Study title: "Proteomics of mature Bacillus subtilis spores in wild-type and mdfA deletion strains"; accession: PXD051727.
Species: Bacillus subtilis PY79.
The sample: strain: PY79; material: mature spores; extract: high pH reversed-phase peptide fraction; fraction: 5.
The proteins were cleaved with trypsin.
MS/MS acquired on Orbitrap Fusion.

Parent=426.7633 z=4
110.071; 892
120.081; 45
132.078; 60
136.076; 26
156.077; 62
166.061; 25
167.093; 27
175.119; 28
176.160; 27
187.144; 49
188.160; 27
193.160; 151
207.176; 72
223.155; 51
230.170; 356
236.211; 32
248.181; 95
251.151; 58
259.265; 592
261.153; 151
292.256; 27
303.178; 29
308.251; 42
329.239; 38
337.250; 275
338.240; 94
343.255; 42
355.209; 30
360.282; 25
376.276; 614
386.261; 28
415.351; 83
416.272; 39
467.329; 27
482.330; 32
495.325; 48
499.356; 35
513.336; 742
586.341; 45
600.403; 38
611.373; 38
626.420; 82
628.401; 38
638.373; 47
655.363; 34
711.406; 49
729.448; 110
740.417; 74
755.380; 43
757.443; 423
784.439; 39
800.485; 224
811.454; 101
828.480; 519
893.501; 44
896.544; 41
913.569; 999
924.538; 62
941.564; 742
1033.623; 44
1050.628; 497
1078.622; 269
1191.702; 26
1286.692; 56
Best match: (+229.16)-LREEALHLHK(+229.16), 99%
Formula: C71[13C]8H132N20[15N]2O19
Calculated monoisotopic mass: 1703.0248 Da
Error: -0.4 ppm
Matched intensity: 73%
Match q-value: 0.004
Species: Bacillus subtilis
Measured neutral mass: 1703.024 Da
Termini: one end was not made by the enzyme
Order not shown by the fragments: none
Marked peaks:
376.276 y1
513.336 y2
626.420 y3
343.255 b1
499.356 b2
628.401 b3
757.443 b4
828.480 b5
941.564 b6
1078.622 b7
1191.702 b8
495.325 y2-H2O
482.330 b2-NH3
611.373 b3-NH3
740.417 b4-NH3
811.454 b5-NH3
924.538 b6-NH3
600.403 a3
729.448 a4
800.485 a5
913.569 a6
1050.628 a7
223.155 int(LH-CO)
251.151 int(LH)
110.071 imm. H
230.170 whole tag